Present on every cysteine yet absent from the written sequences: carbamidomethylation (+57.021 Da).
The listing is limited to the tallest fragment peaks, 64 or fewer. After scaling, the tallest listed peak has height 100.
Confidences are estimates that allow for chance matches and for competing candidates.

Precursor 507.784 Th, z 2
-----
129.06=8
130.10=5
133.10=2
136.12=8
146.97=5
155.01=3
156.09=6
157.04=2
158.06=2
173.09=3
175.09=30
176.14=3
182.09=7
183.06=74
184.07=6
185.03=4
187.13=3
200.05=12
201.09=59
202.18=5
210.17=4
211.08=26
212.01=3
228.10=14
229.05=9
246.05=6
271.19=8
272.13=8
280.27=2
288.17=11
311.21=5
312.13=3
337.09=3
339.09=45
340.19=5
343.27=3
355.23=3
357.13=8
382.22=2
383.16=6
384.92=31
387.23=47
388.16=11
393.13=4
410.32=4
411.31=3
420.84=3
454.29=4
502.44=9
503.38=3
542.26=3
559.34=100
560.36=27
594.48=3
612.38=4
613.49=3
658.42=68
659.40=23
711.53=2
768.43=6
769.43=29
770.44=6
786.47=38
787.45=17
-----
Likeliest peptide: EVQVGDVIR
Conf.: very high
Modified residues: none; Molecular formula: C43H75N13O15; Monoisotopic mass: 1013.5506 Da; Explained intensity: 67%; Neutral mass: 1013.553 Da
Explained peaks: 175.09 is y1 | 201.09 is a2 | 211.08 is b2-H2O | 229.05 is b2 | 271.19 is y2-NH3 or y5-H2O 2+ | 288.17 is y2 | 339.09 is b3-H2O | 357.13 is b3 | 387.23 is y3 | 388.16 is y3 isotope | 502.44 is y4 | 503.38 is y4 isotope | 542.26 is y5-NH3 | 559.34 is y5 | 560.36 is y5 isotope | 658.42 is y6 | 659.40 is y6 isotope | 768.43 is y7-H2O | 769.43 is y7-NH3 | 770.44 is y7-NH3 isotope | 786.47 is y7 | 787.45 is y7 isotope

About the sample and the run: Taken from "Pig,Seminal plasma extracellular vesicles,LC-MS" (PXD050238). The sample originates from Sus scrofa domesticus. Conditions of this sample: strain: Yorkshire; material: seminal plasma extracellular vesicles; extract: ultracentrifugation-isolated vesicles, urea lysis, FASP trypsin digest. The digest was prepared with trypsin. The mass spectrometer used was Orbitrap Fusion, with HCD as the fragmentation method. Fragment masses are of low resolution, good to about 0.5 m/z.